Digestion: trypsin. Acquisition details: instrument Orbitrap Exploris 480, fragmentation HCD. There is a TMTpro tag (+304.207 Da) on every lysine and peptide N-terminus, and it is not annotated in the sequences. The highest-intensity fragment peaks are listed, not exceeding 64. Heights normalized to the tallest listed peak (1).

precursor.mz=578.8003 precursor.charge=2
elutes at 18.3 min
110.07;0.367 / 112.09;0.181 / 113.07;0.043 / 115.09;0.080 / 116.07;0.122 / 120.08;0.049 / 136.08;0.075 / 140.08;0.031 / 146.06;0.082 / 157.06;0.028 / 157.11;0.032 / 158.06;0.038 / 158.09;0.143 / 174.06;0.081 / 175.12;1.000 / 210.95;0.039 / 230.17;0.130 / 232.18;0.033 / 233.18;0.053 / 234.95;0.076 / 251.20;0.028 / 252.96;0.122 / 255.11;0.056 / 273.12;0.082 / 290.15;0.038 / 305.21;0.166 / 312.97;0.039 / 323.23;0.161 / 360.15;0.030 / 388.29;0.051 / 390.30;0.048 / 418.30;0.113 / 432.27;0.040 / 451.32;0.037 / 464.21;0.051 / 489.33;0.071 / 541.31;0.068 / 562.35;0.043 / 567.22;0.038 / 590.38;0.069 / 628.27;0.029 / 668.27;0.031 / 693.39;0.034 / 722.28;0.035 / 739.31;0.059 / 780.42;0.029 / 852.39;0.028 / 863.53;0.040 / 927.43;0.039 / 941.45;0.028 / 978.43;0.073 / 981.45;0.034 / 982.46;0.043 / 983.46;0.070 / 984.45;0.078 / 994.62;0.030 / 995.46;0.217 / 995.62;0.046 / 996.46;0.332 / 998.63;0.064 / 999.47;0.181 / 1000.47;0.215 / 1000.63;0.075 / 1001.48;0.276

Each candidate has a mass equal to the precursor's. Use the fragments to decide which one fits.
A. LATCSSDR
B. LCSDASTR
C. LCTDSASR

Candidate A: LATCSSDR. b and y ions with a match: 11 for A, 3 for B and 3 for C.

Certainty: very high
Marked peaks:
- immonium R-NH3, 112.09
- y(1)-H2O, 157.11
- y(1)-NH3, 158.09
- y(1), 175.12
- y(2)-NH3, 273.12
- y(2), 290.15
- tag ion, 305.21
- y(3)-NH3, 360.15
- a(1), 390.30
- b(1), 418.30
- y(4), 464.21
- b(2), 489.33
- y(5), 567.22
- b(3), 590.38
- y(6), 668.27
- b(4), 693.39
- y(7)-NH3, 722.28
- y(7), 739.31
- b(5), 780.42